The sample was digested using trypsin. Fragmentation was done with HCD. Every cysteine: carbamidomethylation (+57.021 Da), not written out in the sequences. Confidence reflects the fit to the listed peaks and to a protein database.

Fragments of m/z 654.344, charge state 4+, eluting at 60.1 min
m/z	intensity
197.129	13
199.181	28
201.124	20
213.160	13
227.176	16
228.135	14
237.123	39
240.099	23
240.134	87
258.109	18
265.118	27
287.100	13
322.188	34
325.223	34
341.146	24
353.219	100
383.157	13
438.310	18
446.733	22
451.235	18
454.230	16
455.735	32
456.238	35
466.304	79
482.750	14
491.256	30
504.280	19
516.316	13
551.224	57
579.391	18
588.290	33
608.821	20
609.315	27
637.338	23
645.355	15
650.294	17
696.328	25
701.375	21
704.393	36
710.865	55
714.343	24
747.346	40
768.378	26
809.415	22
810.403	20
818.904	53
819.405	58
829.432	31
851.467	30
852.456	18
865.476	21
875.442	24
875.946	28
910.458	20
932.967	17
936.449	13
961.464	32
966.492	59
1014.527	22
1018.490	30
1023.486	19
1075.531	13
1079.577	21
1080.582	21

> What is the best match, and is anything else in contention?
1. PAALIINGDLTDFGHLHQLHEFR	0.99

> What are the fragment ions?
322.188 y2
451.235 y3
588.290 y4
701.375 y5
829.432 y6
966.492 y7
1079.577 y8
608.821 y9++
637.338 y10++
710.865 y11++
768.378 y12++
818.904 y13++
875.442 y14++
932.967 y15++
961.464 y16++
1018.490 y17++
240.134 b3
353.219 b4
466.304 b5
579.391 b6
865.476 b9
325.223 a4
438.310 a5
199.181 internal-LI-CO
227.176 internal-LI
228.135 internal-IN
287.100 internal-NGD
819.405 y13++ iso1
875.946 y14++ iso1
1080.582 y8 iso1

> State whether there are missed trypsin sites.
No site was missed.

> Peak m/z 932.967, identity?
mz=932.967; ion=y15++; description=the last 15 residues (DLTDFGHLHQLHEFR), charge 2+